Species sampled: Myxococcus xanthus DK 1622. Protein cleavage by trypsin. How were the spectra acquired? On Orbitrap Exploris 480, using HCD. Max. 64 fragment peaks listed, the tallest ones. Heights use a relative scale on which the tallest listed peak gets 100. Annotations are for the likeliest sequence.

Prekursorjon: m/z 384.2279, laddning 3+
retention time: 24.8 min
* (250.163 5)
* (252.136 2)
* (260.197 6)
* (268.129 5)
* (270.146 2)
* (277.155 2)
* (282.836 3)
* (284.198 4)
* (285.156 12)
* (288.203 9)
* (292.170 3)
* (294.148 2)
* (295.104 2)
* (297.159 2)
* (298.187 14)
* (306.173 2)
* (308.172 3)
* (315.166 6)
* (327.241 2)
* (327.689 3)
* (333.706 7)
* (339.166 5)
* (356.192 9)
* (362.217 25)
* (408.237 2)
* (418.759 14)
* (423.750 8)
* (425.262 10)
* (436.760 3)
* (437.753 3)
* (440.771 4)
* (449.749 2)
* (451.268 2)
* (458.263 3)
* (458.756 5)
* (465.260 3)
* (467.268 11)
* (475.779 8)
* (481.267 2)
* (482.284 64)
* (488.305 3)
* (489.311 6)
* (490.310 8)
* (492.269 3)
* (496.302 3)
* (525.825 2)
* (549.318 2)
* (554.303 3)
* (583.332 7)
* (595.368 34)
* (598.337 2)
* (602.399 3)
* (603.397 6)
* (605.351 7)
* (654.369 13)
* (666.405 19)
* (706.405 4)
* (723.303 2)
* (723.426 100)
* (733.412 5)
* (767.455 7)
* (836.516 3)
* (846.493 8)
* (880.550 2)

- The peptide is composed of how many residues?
  11 residues.

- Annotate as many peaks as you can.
  288.20 y2 +LR, 425.26 y3 +H, 482.28 y4 +G, 595.37 y5 +I, 298.19 y5^2, 666.41 y6 +A, 333.71 y6^2, 723.43 y7 +G, 362.22 y7^2, 836.52 y8 +L, 418.76 y8^2, 475.78 y9^2 +N, 315.17 b3 +SLN, 408.24 y3-NH3, 465.26 y4-NH3, 706.41 y7-NH3, 297.16 b3-H2O, 285.16 internal-NLG, 308.17 internal-IGH, 356.19 internal-NLGA

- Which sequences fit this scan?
    SLNLGAIGHLR, probability 99%
Looks chimeric with: VGLLLASHLAR (3+, m/z 383.91): 496.30 y4, 583.33 y5, 654.37 y6, 767.46 y7